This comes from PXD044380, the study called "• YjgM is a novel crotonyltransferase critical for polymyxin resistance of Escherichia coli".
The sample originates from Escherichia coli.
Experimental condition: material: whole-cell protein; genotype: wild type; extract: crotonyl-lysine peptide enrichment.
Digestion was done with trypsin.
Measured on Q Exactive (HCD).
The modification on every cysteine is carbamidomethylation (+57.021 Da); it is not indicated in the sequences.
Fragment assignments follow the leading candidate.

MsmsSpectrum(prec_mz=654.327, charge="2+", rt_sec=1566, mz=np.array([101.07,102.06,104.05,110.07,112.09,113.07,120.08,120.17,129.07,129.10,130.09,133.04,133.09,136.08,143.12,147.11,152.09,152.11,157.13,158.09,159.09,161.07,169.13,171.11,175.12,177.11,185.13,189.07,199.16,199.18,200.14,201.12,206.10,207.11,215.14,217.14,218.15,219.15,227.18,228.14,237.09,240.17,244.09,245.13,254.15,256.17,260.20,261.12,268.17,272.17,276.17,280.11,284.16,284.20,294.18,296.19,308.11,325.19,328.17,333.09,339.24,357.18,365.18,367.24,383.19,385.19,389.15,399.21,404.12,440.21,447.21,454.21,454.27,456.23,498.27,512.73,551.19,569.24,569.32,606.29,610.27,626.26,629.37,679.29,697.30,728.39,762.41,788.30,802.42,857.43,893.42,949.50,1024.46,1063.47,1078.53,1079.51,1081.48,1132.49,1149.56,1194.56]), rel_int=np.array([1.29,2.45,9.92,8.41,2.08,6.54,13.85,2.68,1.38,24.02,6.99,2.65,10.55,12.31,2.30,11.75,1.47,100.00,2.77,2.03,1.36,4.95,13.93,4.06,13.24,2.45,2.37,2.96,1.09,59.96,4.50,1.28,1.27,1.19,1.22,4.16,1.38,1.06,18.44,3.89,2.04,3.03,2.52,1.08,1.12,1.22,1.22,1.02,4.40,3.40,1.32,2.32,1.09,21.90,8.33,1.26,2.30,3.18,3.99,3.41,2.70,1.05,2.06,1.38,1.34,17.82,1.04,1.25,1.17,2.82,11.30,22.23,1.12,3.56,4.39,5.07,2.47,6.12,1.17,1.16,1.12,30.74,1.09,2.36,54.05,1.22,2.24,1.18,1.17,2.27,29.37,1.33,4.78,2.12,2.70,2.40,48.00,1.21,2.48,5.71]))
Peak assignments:
147.11  y1
294.18  y2
454.21  y3
569.24  y4
626.26  y5
697.30  y6
893.42  y7
447.21  y7²⁺
1024.46  y8
512.73  y8²⁺
1081.48  y9
1194.56  y10
227.18  b2
284.20  b3
129.10  y1-H2O
130.09  y1-NH3
276.17  y2-H2O
679.29  y6-H2O
1063.47  y9-H2O
199.18  a2
101.07  int. AG-CO
129.07  int. AG
143.12  int. LG-CO
161.07  int. GM-CO
171.11  int. LG
189.07  int. GM
240.17  int. K(cr)A-CO
244.09  int. AGD
268.17  int. K(cr)A
280.11  int. CF-CO
308.11  int. CF
325.19  int. K(cr)AG
328.17  int. MK(cr)
333.09  int. GDC
385.19  int. GMK(cr)
399.21  int. MK(cr)A
404.12  int. AGDC
440.21  int. K(cr)AGD
456.23  int. GMK(cr)A
498.27  int. LGMK(cr)
104.05  immonium M
120.08  immonium F
133.04  immonium C(cam)
Sequence: ILGMK(cr)AGDCFK, probability 99%
Mods: crotonylation on K5
Chemical formula: C58H94N14O16S2
Monoisotopic mass: 1306.6414 Da
Explained intensity: 65%
Bonds covered: 10 of 10
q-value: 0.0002
Protein match: PTS system galactitol-specific EIIC component (gatC, P69832)
Position in protein: 28-38
Residues the ladder does not order: none